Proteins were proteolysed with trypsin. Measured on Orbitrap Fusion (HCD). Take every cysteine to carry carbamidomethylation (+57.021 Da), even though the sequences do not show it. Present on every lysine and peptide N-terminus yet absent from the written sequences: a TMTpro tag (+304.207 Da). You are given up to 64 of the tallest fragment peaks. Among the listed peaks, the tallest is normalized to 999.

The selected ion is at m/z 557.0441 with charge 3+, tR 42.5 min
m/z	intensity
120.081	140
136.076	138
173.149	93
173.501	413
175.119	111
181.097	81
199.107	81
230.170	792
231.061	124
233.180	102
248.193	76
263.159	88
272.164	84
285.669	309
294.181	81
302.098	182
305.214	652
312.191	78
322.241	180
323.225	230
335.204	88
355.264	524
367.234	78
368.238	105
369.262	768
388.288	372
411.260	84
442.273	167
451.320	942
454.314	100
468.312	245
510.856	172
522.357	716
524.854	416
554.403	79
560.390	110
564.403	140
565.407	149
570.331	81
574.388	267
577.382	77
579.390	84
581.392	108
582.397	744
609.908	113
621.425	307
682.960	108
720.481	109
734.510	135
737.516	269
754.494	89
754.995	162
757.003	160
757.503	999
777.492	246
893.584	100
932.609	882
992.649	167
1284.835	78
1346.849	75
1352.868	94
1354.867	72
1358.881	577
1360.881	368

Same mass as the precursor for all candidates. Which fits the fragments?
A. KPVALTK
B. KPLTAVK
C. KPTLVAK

KPTLVAK (C).

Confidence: 99%
Fragment annotation:
m/z 451.320: y1
m/z 932.609: y6
m/z 369.262: b1^2
m/z 522.357: y2
m/z 305.214: cleaved tag
m/z 524.854: b4^2
m/z 621.425: y3
m/z 737.516: b1
m/z 574.388: b5^2
m/z 468.312: b3^2
m/z 734.510: y4
m/z 609.908: b6^2
m/z 411.260: int PTLV
m/z 294.181: int PTL-H2O
m/z 312.191: int PTL